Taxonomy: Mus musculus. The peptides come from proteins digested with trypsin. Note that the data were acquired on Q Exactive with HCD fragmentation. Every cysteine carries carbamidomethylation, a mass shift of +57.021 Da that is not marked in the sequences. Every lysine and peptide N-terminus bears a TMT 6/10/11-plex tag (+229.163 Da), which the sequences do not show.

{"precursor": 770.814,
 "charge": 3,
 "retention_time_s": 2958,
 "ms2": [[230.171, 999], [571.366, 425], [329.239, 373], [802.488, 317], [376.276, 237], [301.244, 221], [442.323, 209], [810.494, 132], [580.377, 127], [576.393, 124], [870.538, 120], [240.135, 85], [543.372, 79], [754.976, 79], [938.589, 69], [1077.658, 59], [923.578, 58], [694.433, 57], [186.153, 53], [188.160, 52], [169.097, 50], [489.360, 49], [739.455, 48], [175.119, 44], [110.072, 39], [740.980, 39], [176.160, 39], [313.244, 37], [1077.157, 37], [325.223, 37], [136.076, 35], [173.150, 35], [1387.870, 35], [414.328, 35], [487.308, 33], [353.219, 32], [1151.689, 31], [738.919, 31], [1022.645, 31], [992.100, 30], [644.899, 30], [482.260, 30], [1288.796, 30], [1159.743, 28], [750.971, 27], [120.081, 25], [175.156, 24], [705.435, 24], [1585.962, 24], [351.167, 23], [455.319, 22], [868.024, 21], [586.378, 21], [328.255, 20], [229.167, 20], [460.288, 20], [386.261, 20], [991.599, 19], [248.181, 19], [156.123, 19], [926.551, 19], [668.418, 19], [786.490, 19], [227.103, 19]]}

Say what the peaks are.
376.28,y1 +K
489.36,y2 +I
576.39,y3 +S
705.44,y4 +E
353.22,y4^2
802.49,y5 +P
1159.74,y6 +K
580.38,y6^2
1288.80,y7 +E
644.90,y7^2
1387.87,y8 +V
694.43,y8^2
750.97,y9^2 +I
786.49,y10^2 +A
870.54,y12^2 +PA
991.60,y14^2 +LE
329.24,b1 +V
442.32,b2 +L
571.37,b3 +E
668.42,b4 +P
739.46,b5 +A
810.49,b6 +A
923.58,b7 +I
1022.65,b8 +V
1151.69,b9 +E
754.98,b10^2 +K
868.02,b12^2 +PE
926.55,y13-17^2
301.24,a1
414.33,a2
543.37,a3
169.10,internal PA
227.10,internal EP
240.14,internal PAA
455.32,internal KP
487.31,internal EK
586.38,internal VEK
230.17,cleaved tag
992.10,y14^2 13C

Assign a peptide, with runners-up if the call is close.
VLEPAAIVEKPESIK
Match confidence: 99%

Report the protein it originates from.
Titin (Ttn, A2ASS6), residues 8470 to 8484.

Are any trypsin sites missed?
It has none.

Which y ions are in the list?
y1, y2, y3, y4, y5, y6, y7, y8, y9, y10, y12 and y14.